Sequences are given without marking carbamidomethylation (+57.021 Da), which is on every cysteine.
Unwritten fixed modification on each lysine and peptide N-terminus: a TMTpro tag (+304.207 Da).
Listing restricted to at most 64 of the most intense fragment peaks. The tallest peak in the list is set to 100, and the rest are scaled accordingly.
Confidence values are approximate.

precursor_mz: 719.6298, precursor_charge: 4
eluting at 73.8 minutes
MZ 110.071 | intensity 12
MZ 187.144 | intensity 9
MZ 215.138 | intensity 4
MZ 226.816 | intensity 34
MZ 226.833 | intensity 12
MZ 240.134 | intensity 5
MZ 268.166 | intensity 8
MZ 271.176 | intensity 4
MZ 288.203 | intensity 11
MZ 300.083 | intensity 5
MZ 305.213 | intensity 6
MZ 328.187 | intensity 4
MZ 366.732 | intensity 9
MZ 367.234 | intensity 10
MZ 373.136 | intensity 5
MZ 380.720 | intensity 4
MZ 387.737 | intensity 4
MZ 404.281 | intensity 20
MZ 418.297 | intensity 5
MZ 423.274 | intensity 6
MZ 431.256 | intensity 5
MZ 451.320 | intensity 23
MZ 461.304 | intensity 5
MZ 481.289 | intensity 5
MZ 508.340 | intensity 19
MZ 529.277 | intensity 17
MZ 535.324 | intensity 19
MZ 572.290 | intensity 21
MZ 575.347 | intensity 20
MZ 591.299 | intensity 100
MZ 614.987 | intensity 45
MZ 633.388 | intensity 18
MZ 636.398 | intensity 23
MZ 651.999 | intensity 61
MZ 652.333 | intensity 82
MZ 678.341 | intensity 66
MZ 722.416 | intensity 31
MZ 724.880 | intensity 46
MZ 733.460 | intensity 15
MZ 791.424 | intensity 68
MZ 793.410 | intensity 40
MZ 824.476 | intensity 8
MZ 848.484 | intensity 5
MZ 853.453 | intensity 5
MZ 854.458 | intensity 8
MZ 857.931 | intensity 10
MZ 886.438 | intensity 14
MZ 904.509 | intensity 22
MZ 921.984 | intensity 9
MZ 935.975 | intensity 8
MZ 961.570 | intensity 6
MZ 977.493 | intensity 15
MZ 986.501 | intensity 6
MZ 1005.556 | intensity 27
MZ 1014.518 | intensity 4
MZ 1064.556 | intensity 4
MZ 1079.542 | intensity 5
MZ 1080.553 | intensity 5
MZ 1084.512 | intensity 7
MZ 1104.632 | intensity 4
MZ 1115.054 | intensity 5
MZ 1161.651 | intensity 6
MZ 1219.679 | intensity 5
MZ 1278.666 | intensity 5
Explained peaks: 288.203 y2 | 678.341 y6 | 791.424 y7 | 904.509 y8 | 1005.556 y9 | 1104.632 y10 | 1161.651 y11 | 1014.518 y18^2 | 404.281 b1 | 535.324 b2 | 848.484 b5 | 724.880 b10^2 | 793.410 b11^2 | 529.277 b11^3 | 857.931 b12^2 | 572.290 b12^3 | 886.438 b13^2 | 935.975 b14^2 | 986.501 b15^2 | 271.176 y2-NH3 | 977.493 b15-H2O^2 | 187.144 internal TI-CO | 215.138 internal TI | 110.071 imm. H | 305.213 intact tag
Potential peptides:
#1 VMLAEAM[+15.9949]RPEHEGVTILSSSELR, probability 80%
#2 VMLAESMRPEHEGVTILSSSELR, probability 10%
The evidence is split between these peptides.

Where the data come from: The proteins underwent trypsin digestion. Data acquired on Orbitrap Fusion Lumos.